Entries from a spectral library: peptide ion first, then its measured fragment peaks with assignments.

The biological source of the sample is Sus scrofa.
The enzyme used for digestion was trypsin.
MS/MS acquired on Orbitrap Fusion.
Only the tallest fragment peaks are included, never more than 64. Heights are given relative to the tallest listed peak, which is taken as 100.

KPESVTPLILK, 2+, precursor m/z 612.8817
129.102 [49] <y1-H2O> | 130.086 [14] <y1-NH3> | 136.076 [20] | 147.113 [38] <y1> | 173.467 [4] | 175.119 [8]
199.108 [7] <internal TP> | 209.128 [6] <b2-NH3> | 226.155 [34] <b2> | 227.103 [12] <internal PE> | 242.186 [8] <y2-H2O> | 260.197 [59] <y2>
314.136 [4] <internal PES> | 314.675 [16] | 324.229 [4] <internal PLI> | 337.188 [12] <b3-H2O> | 348.191 [3] | 355.198 [8] <b3>
361.194 [8] | 370.204 [6] <b7²⁺> | 373.282 [11] <y3> | 412.748 [4] | 426.745 [7] <b8²⁺> | 442.230 [4] <b4>
456.892 [4] | 474.273 [5] | 483.288 [5] <b9²⁺> | 514.253 [5] <internal PESVT> | 531.290 [16] | 539.830 [8] <b10²⁺>
541.299 [9] <b5> | 548.836 [83] <y10²⁺> | 583.419 [23] <y5> | 595.366 [4] | 603.878 [69] <prec-H2O²⁺> | 604.375 [100] <prec-NH3²⁺>
624.337 [6] <b6-H2O> | 628.342 [36] | 642.347 [17] <b6> | 643.337 [5] | 675.827 [4] | 684.467 [19] <y6>
684.833 [9] | 693.839 [7] | 710.409 [3] | 724.386 [3] | 783.537 [9] <y7> | 834.477 [4] <b8-H2O>
835.464 [7] <b8-NH3> | 837.472 [9] | 852.484 [57] <b8> | 870.566 [42] <y8> | 937.571 [7] <a9> | 947.555 [8] <b9-H2O>
948.547 [10] <b9-NH3> | 950.558 [5] | 965.566 [76] <b9> | 981.598 [6] <y9-H2O> | 999.609 [47] <y9> | 1019.515 [4]
1060.643 [3] <b10-H2O> | 1061.639 [4] <b10-H2O isotope> | 1078.650 [30] <b10> | 1096.661 [75] <y10>
Est. probability: 99%

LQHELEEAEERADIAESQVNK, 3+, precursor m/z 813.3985
225.123 [9] <b2-NH3> | 226.119 [6] | 242.150 [15] <b2> | 244.129 [5] <y2-NH3> | 249.098 [5] <internal HE-H2O> | 261.156 [20] <y2>
267.109 [11] <internal HE> | 360.225 [8] <y3> | 379.209 [20] <b3> | 380.207 [5] | 423.166 [3] | 424.149 [4]
508.252 [16] <b4> | 575.316 [9] <y5> | 621.335 [8] <b5> | 660.327 [3] | 680.348 [13] <y12²⁺> | 697.325 [3]
705.818 [3] | 727.016 [4] | 727.347 [7] | 733.019 [100] <y19³⁺> | 744.870 [4] <y13²⁺> | 750.374 [7] <b6>
769.699 [10] | 770.032 [22] | 774.386 [3] | 775.393 [6] <y7> | 775.699 [3] <y20³⁺> | 775.860 [9] <b13²⁺>
776.369 [12] | 779.362 [4] | 780.389 [5] <y14²⁺> | 780.890 [9] <y14²⁺ isotope> | 790.373 [3] | 801.719 [22]
807.401 [7] <prec-H2O³⁺> | 807.728 [14] <prec-NH3³⁺> | 832.398 [7] <b14²⁺> | 844.907 [12] <y15²⁺> | 867.914 [6] <b15²⁺> | 868.418 [7] <b15²⁺ isotope>
879.422 [4] <b7> | 888.476 [10] <y8> | 899.404 [7] | 909.429 [18] <y16²⁺> | 919.418 [7] | 932.437 [8] <b16²⁺>
950.443 [3] | 965.970 [38] <y17²⁺> | 968.949 [6] | 975.955 [5] <b17²⁺> | 984.966 [3] | 1021.486 [6] <y18-H2O²⁺>
1025.977 [4] | 1030.493 [43] <y18²⁺> | 1039.985 [7] <b18²⁺> | 1079.503 [3] <b9> | 1081.513 [5] | 1089.521 [5] <b19²⁺>
1090.015 [11] <y19-H2O²⁺> | 1099.021 [66] <y19²⁺> | 1147.030 [5] | 1309.548 [3]
Est. probability: 99%

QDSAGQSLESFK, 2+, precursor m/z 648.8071
121.967 [7] | 129.103 [13] <y1-H2O> | 130.086 [8] <y1-NH3> | 142.525 [7] | 147.114 [16] <y1> | 173.469 [53]
227.066 [14] <b2-NH3> | 244.095 [22] <b2> | 262.347 [9] | 281.885 [9] | 286.160 [10] | 294.182 [13] <y2>
308.677 [11] | 314.098 [21] <b3-NH3> | 339.131 [18] | 357.146 [16] | 357.202 [31] | 367.127 [14]
381.217 [37] <y3> | 384.155 [12] <b4-H2O> | 442.155 [13] <b5-NH3> | 510.259 [12] <y4> | 553.601 [11] | 556.986 [11]
616.348 [27] | 639.809 [100] <prec-H2O²⁺> | 710.375 [42] <y6> | 713.401 [48] | 821.420 [13] <y7-NH3> | 838.441 [18] <y7>
895.460 [79] <y8> | 966.495 [27] <y9> | 1053.530 [46] <y10> | 1168.545 [14] <y11>
Est. probability: 99%

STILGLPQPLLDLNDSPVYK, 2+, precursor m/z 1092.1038
173.474 [9] | 175.120 [12] | 183.151 [4] | 197.131 [5] <internal PV> | 199.182 [4] <internal IL-CO> | 201.126 [4]
204.088 [12] | 226.121 [21] <internal PQ> | 227.177 [6] <internal IL> | 284.163 [19] <b3-H2O> | 284.201 [11] <internal ILG> | 288.206 [19]
302.174 [7] <b3> | 323.175 [5] <internal PQP> | 332.165 [4] | 341.187 [13] | 359.197 [7] | 367.237 [5]
370.239 [5] | 397.288 [5] <internal ILGL> | 403.234 [9] | 409.252 [5] <y3> | 426.277 [5] | 436.260 [19] <internal LPQP>
444.287 [8] <a5> | 454.271 [30] <b5-H2O> | 472.282 [18] <b5> | 483.150 [5] | 506.304 [8] <y4> | 539.362 [4]
540.349 [4] | 549.348 [13] <internal PQPLL> | 557.372 [12] <a6> | 567.357 [11] <b6-H2O> | 585.370 [9] <b6> | 593.335 [10] <y5>
631.345 [4] | 687.379 [12] <y12²⁺> | 701.320 [4] | 708.346 [4] | 737.373 [5] | 781.429 [4]
799.929 [15] <y14²⁺> | 808.418 [8] | 809.409 [6] | 822.409 [12] <y7> | 856.480 [4] <y15²⁺> | 879.451 [8]
884.933 [5] | 885.430 [8] | 935.493 [10] <y8> | 980.497 [5] | 988.422 [10] | 1006.529 [7]
1050.529 [17] <y9> | 1163.604 [13] <y10> | 1273.679 [9] | 1373.747 [68] <y12> | 1452.764 [6] | 1484.781 [7] <y13-NH3>
1581.864 [9] <y14-NH3> | 1598.862 [100] <y14> | 1768.981 [7] <y16> | 1769.971 [9] <y16 isotope>
Est. probability: 99%